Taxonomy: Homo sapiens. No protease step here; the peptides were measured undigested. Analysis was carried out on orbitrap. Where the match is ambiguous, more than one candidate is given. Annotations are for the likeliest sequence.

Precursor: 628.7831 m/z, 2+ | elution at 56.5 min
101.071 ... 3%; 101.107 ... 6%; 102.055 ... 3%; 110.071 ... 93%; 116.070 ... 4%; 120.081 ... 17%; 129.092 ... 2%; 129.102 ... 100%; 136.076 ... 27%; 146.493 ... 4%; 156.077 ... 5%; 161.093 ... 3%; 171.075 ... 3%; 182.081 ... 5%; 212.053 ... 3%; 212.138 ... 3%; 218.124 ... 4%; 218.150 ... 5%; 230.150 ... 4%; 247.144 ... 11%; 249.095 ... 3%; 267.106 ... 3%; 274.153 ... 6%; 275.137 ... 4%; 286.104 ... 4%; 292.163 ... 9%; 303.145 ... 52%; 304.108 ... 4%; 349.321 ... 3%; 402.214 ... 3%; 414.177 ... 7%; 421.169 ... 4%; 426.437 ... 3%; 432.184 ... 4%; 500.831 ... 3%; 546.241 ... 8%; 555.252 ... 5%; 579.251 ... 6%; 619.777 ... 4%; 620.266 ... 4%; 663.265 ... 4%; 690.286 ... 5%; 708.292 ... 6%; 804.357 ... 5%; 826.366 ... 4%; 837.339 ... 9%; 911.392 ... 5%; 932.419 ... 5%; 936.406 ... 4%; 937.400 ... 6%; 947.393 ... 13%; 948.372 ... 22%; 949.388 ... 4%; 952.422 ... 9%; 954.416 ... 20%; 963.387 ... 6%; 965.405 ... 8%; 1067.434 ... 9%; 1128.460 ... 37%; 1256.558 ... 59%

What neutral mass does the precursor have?
Subtract 1.00728 from the m/z and multiply the result by 2: 1255.552 Da.

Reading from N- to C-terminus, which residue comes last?
Phenylalanine, i.e. F.

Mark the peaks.
y2 303.145 | y3 432.184 | y4 579.251 | y5 708.292 | y6 837.339 | y7 965.405 | y8 1128.460 | b2 292.163 | b4^2 275.137 | b7 954.416 | b8^2 546.241 | y3-H2O 414.177 | y5-H2O 690.286 | y7-H2O 947.393 | y7-NH3 948.372 | b2-H2O 274.153 | b3-H2O 402.214 | b7-H2O 936.406 | b7-NH3 937.400 | a1 101.107 | precursor-H2O^2 619.777 | precursor-NH3^2 620.266 | precursor 1256.558 | int EH-H2O 249.095 | int EH 267.106 | int YQE 421.169 | Q immonium 101.071 | E immonium 102.055 | H immonium 110.071 | F immonium 120.081 | Y immonium 136.076

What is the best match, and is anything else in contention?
{"KYQEEFEHF": "99%"}

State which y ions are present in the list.
y2, y3, y4, y5, y6, y7 and y8.

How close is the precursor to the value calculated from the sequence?
Using the theoretical m/z of 628.7828, one obtains an error of +0.6 ppm.

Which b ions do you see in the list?
b2, b4, b7 and b8.

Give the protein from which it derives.
Protein ERGIC-53 (LMAN1, P49257), residues 288 to 296.